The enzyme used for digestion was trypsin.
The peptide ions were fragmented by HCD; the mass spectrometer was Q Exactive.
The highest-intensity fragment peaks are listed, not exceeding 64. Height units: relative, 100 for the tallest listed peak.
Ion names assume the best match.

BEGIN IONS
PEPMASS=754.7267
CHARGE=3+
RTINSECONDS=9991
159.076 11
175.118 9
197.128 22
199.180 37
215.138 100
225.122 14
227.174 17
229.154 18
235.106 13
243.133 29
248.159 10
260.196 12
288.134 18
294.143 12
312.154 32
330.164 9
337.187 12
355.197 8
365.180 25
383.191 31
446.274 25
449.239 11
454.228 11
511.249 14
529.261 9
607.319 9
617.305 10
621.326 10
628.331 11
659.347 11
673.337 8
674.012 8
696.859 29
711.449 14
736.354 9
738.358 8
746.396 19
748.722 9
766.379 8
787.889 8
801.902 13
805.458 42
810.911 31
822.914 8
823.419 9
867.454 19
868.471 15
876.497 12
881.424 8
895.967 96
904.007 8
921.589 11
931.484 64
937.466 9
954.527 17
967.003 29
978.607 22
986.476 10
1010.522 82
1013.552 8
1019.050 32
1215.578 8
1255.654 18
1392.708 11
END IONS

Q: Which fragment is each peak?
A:
- y2, 260.20
- y3, 446.27
- y6, 805.46
- y7, 876.50
- y8, 1013.55
- y11, 1255.65
- y11(2+), 628.33
- y12, 1392.71
- y12(2+), 696.86
- y13(2+), 746.40
- y14(2+), 810.91
- y15(2+), 867.45
- y16(2+), 895.97
- y17(2+), 931.48
- y18(2+), 967.00
- y19(2+), 1010.52
- y19(3+), 674.01
- b2, 243.13
- b3, 330.16
- b6, 529.26
- y14-H2O(2+), 801.90
- b2-H2O, 225.12
- b3-H2O, 312.15
- b4-H2O, 383.19
- b5-H2O, 454.23
- b6-H2O, 511.25
- a2, 215.14
- parent-H2O(3+), 748.72
- SA internal, 159.08

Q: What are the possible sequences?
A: {"ELSAAGIEVHGGQHAPYVWLK": "99%"}